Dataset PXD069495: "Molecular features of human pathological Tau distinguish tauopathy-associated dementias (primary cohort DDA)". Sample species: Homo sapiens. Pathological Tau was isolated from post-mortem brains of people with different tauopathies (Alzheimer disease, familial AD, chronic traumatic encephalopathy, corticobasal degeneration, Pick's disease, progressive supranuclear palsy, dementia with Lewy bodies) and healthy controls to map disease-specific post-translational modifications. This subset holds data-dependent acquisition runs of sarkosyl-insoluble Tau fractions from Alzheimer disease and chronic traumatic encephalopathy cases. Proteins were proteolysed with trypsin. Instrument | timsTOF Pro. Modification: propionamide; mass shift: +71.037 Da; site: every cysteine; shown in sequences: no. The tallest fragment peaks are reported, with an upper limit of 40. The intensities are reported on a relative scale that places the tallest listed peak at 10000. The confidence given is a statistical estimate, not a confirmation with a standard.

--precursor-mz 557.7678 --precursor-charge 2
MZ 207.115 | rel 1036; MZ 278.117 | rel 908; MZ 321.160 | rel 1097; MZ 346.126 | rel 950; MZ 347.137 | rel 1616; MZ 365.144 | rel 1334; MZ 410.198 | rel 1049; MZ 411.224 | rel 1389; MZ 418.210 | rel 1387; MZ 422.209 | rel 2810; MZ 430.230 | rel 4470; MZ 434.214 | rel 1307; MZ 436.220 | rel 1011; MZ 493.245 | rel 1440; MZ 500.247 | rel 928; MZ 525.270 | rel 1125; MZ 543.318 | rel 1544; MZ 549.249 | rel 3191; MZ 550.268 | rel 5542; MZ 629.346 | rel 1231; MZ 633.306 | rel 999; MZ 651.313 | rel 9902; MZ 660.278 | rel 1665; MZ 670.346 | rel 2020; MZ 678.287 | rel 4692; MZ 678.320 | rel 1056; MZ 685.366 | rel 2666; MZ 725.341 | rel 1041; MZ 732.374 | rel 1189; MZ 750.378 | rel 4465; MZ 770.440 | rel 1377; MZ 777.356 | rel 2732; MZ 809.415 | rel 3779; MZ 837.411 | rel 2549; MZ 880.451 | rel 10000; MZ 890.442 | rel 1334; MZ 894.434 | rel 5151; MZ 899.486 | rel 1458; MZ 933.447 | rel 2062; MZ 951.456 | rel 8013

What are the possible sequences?
1. YGGSVTGATCK	secure

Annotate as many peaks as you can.
321.160 y2
422.209 y3
493.245 y4
550.268 y5
651.313 y6
750.378 y7
837.411 y8
894.434 y9
951.456 y10
278.117 b3
365.144 b4
633.306 y6-H2O
732.374 y7-H2O
410.198 y8-H2O²⁺
933.447 y10-H2O
347.137 b4-H2O
549.249 prec-NH3²⁺

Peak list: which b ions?
b3 and b4.

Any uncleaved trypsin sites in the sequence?
It has none.

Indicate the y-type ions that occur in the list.
y2, y3, y4, y5, y6, y7, y8, y9 and y10.